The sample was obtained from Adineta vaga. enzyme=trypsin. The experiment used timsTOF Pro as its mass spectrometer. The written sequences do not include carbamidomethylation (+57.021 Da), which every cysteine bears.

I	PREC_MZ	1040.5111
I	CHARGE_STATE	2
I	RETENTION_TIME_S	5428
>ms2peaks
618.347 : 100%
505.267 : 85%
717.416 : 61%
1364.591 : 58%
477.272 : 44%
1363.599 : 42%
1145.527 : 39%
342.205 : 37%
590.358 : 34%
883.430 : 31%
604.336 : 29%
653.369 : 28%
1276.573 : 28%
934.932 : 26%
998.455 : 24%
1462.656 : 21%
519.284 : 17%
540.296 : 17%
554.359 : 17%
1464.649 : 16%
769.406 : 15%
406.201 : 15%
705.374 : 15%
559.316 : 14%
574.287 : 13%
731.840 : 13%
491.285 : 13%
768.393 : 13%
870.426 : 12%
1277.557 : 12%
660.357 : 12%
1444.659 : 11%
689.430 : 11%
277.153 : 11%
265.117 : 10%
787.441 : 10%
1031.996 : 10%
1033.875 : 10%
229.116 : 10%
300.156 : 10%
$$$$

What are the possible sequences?
LVEYIVSMFDDDIEHVR (prob. 99%)

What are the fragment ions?
540.296 (y4), 653.369 (y5), 768.393 (y6), 883.430 (y7), 998.455 (y8), 1145.527 (y9), 1276.573 (y10), 1363.599 (y11), 1462.656 (y12), 731.840 (y12(2+)), 342.205 (b3), 505.267 (b4), 618.347 (b5), 717.416 (b6), 1444.659 (y12-18), 477.272 (a4), 590.358 (a5), 689.430 (a6), 1031.996 (precursor-17(2+)), 277.153 (internal YI), 406.201 (internal EYI), 1364.591 (y11 13C)

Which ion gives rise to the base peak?
m/z 618.347, ion b5, the first 5 residues (LVEYI), charge 1+.

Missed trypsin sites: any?
No site was missed.